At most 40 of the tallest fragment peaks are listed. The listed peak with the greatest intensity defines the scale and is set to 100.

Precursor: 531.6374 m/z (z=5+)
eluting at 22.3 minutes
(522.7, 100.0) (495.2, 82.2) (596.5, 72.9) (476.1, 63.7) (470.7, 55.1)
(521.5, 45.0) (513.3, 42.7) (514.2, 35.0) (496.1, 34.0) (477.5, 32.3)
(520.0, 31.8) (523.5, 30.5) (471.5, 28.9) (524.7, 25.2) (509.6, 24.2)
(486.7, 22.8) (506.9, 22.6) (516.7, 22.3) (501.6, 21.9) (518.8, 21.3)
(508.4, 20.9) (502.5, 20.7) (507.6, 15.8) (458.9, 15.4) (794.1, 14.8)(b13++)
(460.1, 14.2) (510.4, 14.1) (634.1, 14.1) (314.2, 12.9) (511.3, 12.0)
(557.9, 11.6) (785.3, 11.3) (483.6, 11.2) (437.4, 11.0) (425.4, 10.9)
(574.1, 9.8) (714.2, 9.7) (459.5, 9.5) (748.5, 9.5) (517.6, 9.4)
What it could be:
1. C[+57.0215]LHNTEGPHC[+57.0215]GYC[+57.0215]KPGFHGQAAR (high)
Modifications: carbamidomethylation on C1, carbamidomethylation on C10 and carbamidomethylation on C13
Formula: C111H164N38O33S3
Error: +0.8 ppm
Matched intensity: 1%
Bond coverage: 1 of 22
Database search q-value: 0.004
Protein match: Laminin subunit beta-2 (Lamb2, Q61292)
Residues: 1011-1033
Organism: Mus musculus
Residues the ladder does not order: C1-C13, K14-R23

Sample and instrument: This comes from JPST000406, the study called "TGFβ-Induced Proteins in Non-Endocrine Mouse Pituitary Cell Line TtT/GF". Organism of origin: Mus musculus. Conditions of this sample: strain: TtT/GF; material: cultured cells; silac mix: vehicle (light) and TGFβ (heavy); fraction: fraction 20. Digestion of the proteins employed trypsin. The instrument was LTQ Orbitrap. Fragment tolerance: 0.5 m/z.